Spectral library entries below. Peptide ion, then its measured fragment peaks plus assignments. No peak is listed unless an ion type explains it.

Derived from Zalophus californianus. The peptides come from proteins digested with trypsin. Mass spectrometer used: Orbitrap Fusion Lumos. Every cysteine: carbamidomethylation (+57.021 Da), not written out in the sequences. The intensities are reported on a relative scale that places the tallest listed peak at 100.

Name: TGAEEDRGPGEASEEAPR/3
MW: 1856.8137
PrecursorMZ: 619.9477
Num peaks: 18
159.08 68 b2
230.11 21 b3
255.14 13 y2-NH3
343.21 33 y3
472.25 38 y4
601.29 17 y5
628.31 35 y12^2
685.81 40 y13^2
688.32 45 y6
741.32 22 b7-H2O
750.34 62 y14^2
750.84 69 y14^2 isotope
759.36 32 y7
806.35 17 y15-NH3^2
814.86 76 y15^2
815.36 85 y15^2 isotope
850.38 100 y16^2
878.89 37 y17^2
Reliability: very high

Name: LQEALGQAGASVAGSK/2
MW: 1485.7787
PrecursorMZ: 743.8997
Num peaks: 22
129.10 26 y1-H2O
130.09 11 y1-NH3
147.11 19 y1
216.10 9 GAS internal
225.12 20 b2-NH3
242.15 63 b2
291.17 14 y3
329.14 19 QEA internal
362.20 27 y4
371.19 25 b3
425.20 12 b4-NH3
442.23 21 b4
461.27 15 y5
548.30 23 y6
676.36 36 y8
747.40 44 y9
858.43 12 y10-NH3
875.45 12 y10
932.48 100 y11
1045.56 41 y12
1116.59 29 y13
1245.64 32 y14
Reliability: very high